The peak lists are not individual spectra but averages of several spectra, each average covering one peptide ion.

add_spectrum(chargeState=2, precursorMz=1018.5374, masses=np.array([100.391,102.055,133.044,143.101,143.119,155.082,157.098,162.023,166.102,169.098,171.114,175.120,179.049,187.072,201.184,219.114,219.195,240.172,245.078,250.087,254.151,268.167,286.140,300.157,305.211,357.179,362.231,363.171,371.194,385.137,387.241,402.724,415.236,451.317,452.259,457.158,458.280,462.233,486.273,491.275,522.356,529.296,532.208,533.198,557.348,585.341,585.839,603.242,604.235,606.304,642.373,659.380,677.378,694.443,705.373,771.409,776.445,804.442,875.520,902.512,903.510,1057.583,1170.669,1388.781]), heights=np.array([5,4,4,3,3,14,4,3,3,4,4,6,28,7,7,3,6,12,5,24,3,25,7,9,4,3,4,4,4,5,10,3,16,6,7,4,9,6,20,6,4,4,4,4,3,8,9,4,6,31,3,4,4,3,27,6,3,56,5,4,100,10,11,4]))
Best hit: [+304.2054]-GEDVVVPGLFAVGEIAC[+57.0215] (0.99)
Chemical formula: C84[13C]7H146N21[15N]O28S; Calculated monoisotopic mass: 2035.0603 Da; Share of listed intensity explained: 75%; Taxon: Escherichia coli
Ion assignments: 102.055: imm(E); 133.044: imm(C(cam)); 143.119: int. GL-CO; 155.082: int. PG; 157.098: int. VG; 171.114: int. GL; 179.049: y1; 187.072: int. GE; 219.114: int. FA; 245.078: int. ED; 250.087: y2; 254.151: int. VPG; 268.167: int. PGL; 286.140: int. VGE; 300.157: int. GEI; 305.211: intact tag; 357.179: int. AVGE; 362.231: b1; 363.171: y3; 371.194: int. GEIA; 415.236: int. PGLF; 486.273: int. PGLFA; 491.275: b2; 585.341: int. PGLFAV; 606.304: b3; 677.378: a4; 705.373: b4; 776.445: a5; 804.442: b5; 875.520: a6; 903.510: b6; 1057.583: b8; 1170.669: b9; 1388.781: b11

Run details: Origin (species): Escherichia coli. For these spectra the fragmentation method was HCD.